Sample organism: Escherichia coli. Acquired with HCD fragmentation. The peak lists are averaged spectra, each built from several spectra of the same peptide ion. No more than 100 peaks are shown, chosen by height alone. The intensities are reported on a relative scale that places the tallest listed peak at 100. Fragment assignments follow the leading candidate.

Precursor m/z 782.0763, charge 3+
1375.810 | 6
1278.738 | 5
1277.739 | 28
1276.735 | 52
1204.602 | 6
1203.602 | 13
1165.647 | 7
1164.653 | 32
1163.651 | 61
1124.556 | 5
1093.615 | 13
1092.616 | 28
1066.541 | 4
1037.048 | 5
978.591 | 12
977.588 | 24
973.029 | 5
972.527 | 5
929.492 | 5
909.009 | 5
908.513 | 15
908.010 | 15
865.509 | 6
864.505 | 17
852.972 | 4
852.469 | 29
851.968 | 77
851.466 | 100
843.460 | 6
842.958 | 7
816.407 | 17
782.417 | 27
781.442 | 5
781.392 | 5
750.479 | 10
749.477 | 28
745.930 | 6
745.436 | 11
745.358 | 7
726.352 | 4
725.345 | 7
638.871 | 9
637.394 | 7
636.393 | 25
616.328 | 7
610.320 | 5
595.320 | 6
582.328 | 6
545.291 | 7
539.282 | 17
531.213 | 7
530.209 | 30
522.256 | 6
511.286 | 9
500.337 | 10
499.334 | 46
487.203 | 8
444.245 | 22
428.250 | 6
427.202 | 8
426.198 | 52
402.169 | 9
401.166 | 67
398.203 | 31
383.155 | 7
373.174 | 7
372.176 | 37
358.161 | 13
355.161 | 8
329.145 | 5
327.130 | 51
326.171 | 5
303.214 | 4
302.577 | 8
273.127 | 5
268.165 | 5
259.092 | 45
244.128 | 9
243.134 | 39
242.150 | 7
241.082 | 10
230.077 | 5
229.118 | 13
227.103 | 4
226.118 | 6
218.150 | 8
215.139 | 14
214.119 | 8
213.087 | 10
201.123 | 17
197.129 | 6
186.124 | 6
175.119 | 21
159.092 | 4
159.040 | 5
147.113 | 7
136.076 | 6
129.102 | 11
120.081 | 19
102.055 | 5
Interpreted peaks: 175.12: y1 +R | 303.21: y2 +K | 499.33: y4 +PV | 636.39: y5 +H | 749.48: y6 +I | 864.51: y7 +D | 977.59: y8 +L | 1092.62: y9 +D | 1163.65: y10 +A | 582.33: y10++ | 1276.74: y11 +I | 638.87: y11++ | 1375.81: y12 +V | 851.47: y15++ +PDN | 908.01: y16++ +I | 972.53: y17++ +E | 1037.05: y18++ +E | 159.04: b1 +[Carbamyl]-D | 401.17: b3 +LE | 530.21: b4 +E | 842.96: y15-NH3++ | 383.16: b3-H2O | 244.13: a2 | 373.17: a3 | 186.12: internal NV-CO | 197.13: internal PV | 201.12: internal DL-CO | 213.09: internal PD | 214.12: internal NV | 215.14: internal LE-CO | 229.12: internal DL | 230.08: internal DN | 241.08: internal EE-H2O | 243.13: internal LE | 259.09: internal EE | 326.17: internal IPD | 327.13: internal PDN | 329.15: internal DNV | 372.18: internal LEE | 426.20: internal PDNV | 539.28: internal PDNVI | 610.32: internal PDNVIA | 102.06: imm(E) | 402.17: b3 M+1 | 427.20: internal PDNV M+1 | 500.34: y4 M+1 | 531.21: b4 M+1 | 637.39: y5 M+1 | 750.48: y6 M+1 | 843.46: y15-NH3++ M+1 | 851.97: y15++ M+1 | 852.47: y15++ M+2 | 852.97: y15++ M+3 | 865.51: y7 M+1 | 908.51: y16++ M+1 | 909.01: y16++ M+2 | 973.03: y17++ M+1 | 978.59: y8 M+1 | 1093.62: y9 M+1 | 1164.65: y10 M+1 | 1165.65: y10 M+2 | 1277.74: y11 M+1 | 1278.74: y11 M+2
Possible peptides:
#1 [Carbamyl]-DLEEIPDNVIADLDIHPVKR: 99%
PTMs: carbamylation on the N-terminus | Molecular formula: C102H166N28O35 | Theoretical neutral mass: 2343.2070 Da | Intensity explained: 78% | Backbone bonds with an ion: 16 of 19 | Residues the ladder does not order: P6-N8, P17-V18